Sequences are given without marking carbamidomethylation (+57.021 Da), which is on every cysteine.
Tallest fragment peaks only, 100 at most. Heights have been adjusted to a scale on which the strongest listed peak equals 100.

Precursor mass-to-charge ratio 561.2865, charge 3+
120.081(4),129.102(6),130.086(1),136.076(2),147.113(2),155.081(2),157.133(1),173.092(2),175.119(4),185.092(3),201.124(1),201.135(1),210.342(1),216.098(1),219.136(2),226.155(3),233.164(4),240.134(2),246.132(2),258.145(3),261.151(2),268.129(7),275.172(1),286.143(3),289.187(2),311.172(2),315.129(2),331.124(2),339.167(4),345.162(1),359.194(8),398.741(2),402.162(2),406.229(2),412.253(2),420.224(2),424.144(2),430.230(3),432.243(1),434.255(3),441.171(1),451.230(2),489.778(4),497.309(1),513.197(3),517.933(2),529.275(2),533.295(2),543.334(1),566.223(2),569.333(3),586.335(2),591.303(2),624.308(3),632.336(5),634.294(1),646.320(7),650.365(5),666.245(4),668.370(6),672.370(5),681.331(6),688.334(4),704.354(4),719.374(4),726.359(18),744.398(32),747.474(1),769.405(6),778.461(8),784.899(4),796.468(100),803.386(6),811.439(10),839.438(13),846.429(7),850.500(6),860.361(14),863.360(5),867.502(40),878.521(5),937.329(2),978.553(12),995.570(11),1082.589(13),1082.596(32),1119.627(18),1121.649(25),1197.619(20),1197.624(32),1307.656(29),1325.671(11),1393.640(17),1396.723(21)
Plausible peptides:
1. [Acetyl]-AATAQDSQAPLRGPEK, probability 0.99
Observed mass: 1680.838 Da
Matched peaks:
  129.102 y1-H2O
  130.086 y1-NH3
  147.113 y1
  155.081 internal GP
  173.092 internal AT
  185.092 b2
  216.098 internal SQ
  258.145 a3
  268.129 b3-H2O
  286.143 b3
  315.129 internal AQD
  331.124 internal QDS
  339.167 b4-H2O
  398.741 y7²⁺
  402.162 internal AQDS
  430.230 y4
  434.255 y8²⁺
  489.778 y9-NH3²⁺
  533.295 y10-NH3²⁺
  586.335 y5
  646.320 b13-H2O²⁺
  650.365 internal PLRGPE
  778.461 y7-H2O
  784.899 y15²⁺
  796.468 y7
  867.502 y8
  978.553 y9-NH3
  995.570 y9
  1082.596 y10
  1197.624 y11
  1307.656 y12-H2O
  1325.671 y12
  1396.723 y13

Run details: The sample originates from Chlamydomonas reinhardtii. Experimental condition: material: cells, membrane-enriched pellet; treatment: UV-B; time: 16 h; medium: High Salt Medium. The digest was prepared with trypsin. Analysis was carried out on Q Exactive HF.